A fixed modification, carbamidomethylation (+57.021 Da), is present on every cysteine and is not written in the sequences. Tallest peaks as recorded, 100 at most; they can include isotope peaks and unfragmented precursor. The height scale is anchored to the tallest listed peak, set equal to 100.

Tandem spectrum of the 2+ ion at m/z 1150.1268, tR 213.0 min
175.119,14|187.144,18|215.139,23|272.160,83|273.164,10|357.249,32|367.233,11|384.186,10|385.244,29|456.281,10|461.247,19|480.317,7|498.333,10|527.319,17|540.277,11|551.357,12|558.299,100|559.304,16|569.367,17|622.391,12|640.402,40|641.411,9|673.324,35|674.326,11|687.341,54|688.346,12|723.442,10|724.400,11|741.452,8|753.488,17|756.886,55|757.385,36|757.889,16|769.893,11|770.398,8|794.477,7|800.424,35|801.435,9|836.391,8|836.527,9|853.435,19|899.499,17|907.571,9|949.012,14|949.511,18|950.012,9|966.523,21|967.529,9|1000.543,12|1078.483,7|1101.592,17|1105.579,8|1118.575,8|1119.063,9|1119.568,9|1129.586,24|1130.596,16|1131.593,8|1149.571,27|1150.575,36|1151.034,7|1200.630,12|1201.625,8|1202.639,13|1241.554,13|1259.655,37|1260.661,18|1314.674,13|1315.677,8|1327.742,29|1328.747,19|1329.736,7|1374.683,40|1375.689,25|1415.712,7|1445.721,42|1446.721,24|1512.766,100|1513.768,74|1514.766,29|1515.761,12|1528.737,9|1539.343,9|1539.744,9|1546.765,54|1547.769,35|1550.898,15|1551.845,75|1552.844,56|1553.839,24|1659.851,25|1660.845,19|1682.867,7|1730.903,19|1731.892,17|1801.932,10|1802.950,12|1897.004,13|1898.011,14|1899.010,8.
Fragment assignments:
175.119	y1
187.144	int. LT-CO
215.139	int. LT
272.160	b3
273.164	b3+i
357.249	a4
367.233	b4-H2O
384.186	int. PAQS
385.244	b4
461.247	y4
480.317	b5-H2O
498.333	b5
551.357	b6-H2O
558.299	y5
559.304	y5+i
569.367	b6
622.391	b7-H2O
640.402	b7
641.411	b7+i
687.341	y6
688.346	y6+i
753.488	b8
800.424	y7
801.435	y7+i
836.527	b9-H2O
899.499	y8
907.571	b10-H2O
949.012	y19-H2O²⁺
949.511	y19-H2O²⁺+i
950.012	y19-H2O²⁺+2i
1000.543	y9
1101.592	y10
1202.639	y11
1259.655	y12
1260.661	y12+i
1374.683	y13
1375.689	y13+i
1445.721	y14
1446.721	y14+i
1546.765	y15
1547.769	y15+i
1659.851	y16
1660.845	y16+i
1730.903	y17
1731.892	y17+i
1801.932	y18
1802.950	y18+i
1897.004	y19-H2O
1898.011	y19-H2O+i
1899.010	y19-H2O+2i
Possible sequences:
- SALLLAALTADGTTTVIEPAQSR	99%
Modifications: none | Molecular formula: C99H171N27O35 | Theoretical neutral mass: 2298.2431 Da | Error: -1.8 ppm | Cleavages seen: 18 of 22 | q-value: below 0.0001

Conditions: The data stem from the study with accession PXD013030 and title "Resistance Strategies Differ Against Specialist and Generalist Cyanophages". Experimental condition: organism: Synechococcus; treatment: uninfected. The digesting enzyme was trypsin. For these measurements the instrument was Q Exactive and fragmentation was done by HCD.